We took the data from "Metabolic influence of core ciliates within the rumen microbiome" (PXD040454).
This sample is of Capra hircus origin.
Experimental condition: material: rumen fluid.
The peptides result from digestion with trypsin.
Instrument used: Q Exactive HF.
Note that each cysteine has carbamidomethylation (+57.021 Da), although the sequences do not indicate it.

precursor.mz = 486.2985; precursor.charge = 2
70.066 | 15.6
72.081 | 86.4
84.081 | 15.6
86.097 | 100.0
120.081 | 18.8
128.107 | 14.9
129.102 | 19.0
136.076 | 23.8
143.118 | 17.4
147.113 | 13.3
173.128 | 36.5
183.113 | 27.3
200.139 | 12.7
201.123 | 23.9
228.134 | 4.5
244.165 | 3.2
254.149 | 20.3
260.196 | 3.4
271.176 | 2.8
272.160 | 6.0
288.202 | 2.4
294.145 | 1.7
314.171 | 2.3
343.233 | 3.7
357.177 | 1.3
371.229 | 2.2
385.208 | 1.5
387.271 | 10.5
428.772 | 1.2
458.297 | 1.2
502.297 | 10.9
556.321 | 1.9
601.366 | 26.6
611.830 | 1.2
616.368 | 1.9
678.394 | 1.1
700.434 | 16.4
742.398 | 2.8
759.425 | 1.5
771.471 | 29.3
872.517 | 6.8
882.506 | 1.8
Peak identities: 288.20 = y2, 387.27 = y3, 502.30 = y4, 601.37 = y5, 700.43 = y6, 771.47 = y7, 872.52 = y8, 201.12 = b2, 272.16 = b3, 371.23 = b4, 271.18 = y2-17, 183.11 = b2-18, 254.15 = b3-18, 173.13 = a2, 244.17 = a3, 343.23 = a4, 314.17 = internal-VVD, 385.21 = internal-AVVD, 72.08 = immonium V, 86.10 = immonium L/I
Proposed peptide: VTAVVDVIR
Confidence: 0.99
Calculated mass: 970.5811 Da
Precursor error: +1.4 ppm
Matched intensity: 70%
Bond coverage: 7 of 8
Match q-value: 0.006
Source protein: Prolactin-induced protein (LOC102181752, A0A8C2NDA6)
Protein's organism: Capra hircus
Residues the ladder does not order: I8-R9